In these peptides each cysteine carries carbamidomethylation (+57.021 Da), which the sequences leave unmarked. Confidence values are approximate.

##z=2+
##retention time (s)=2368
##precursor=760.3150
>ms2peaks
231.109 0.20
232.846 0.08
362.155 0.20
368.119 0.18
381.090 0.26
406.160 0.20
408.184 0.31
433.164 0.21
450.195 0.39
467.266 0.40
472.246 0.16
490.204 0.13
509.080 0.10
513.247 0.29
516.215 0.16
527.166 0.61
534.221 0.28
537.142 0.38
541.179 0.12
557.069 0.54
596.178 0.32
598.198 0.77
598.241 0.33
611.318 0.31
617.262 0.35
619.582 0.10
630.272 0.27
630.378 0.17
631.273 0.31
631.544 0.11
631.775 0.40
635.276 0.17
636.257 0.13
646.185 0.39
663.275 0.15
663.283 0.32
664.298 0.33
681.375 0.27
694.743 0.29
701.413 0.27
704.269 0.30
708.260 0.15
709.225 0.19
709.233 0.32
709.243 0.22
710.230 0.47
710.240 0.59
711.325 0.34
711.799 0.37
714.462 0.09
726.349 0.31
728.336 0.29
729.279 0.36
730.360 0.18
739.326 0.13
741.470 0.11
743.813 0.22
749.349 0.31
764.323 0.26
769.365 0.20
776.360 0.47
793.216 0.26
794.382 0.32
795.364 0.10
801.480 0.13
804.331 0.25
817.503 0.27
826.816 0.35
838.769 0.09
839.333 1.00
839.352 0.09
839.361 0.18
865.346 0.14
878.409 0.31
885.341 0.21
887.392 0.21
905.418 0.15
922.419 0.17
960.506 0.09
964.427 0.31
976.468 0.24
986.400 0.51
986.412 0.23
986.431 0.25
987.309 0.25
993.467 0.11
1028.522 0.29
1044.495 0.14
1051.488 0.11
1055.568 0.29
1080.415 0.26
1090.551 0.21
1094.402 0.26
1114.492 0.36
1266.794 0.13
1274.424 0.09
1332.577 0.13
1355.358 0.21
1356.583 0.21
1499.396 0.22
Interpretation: EEFQFLQAQY[Phospho]H
ID confidence: 99%
Chemical formula: C67H91N16O23P; Intensity explained: 21%; Neutral mass: 1518.615 Da; Order taken from the database: Q9-H11
Peak identities:
527.166 → y3
598.198 → y4
839.352 → y6
986.412 → y7
1114.492 → y8
631.273 → y9²⁺
406.160 → b3
534.221 → b4
794.382 → b6
922.419 → b7
993.467 → b8
709.233 → y5-NH3
516.215 → b4-H2O
663.275 → b5-H2O
776.360 → b6-H2O
905.418 → b7-NH3
711.325 → precursor-H3PO4²⁺
631.775 → y9²⁺ iso1

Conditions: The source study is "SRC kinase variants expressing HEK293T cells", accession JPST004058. The biological source of the sample is Homo sapiens. Sample details: strain: HEK293T; material: cell lysate; extract: TiO2 phosphopeptide enrichment. Enzyme: trypsin.